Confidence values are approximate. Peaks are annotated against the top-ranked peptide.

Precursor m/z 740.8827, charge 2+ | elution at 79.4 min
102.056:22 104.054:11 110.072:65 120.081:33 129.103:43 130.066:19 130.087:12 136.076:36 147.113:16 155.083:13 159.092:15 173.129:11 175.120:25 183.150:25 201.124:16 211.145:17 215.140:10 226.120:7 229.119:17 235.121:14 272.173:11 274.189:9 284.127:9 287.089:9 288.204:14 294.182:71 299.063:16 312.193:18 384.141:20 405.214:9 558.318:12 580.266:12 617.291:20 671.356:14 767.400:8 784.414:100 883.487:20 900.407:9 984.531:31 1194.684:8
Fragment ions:
175.12,y_1 +R
558.32,y_4 +VHF
784.41,y_6 +PE
883.49,y_7 +V
984.53,y_8 +T
287.09,b_2 +(+27.99)-EE
384.14,b_3 +P
580.27,b_5-H2O
294.18,int(PLT-H2O)
312.19,int(PLT)
102.06,imm(E)
110.07,imm(H)
120.08,imm(F)
Proposed peptide: (+27.99)-EEPLTVPEVHFR (highly likely)
Mods: formylation on the N-terminus
Monoisotopic mass: 1479.7358 Da
Mass error: +10.2 ppm
Explained intensity: 52%
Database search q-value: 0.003
Precursor neutral mass: 1479.751 Da
Order not shown by the fragments: E1-E2, P7-E8, V9-F11

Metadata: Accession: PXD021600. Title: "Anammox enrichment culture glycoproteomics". Organisms in this study: Candidatus Kuenenia stuttgartensis and Candidatus Brocadia sapporoensis. Conditions of this sample: material: enrichment culture biomass. The enzyme used for digestion was trypsin. Recorded with HCD fragmentation (instrument: Q Exactive).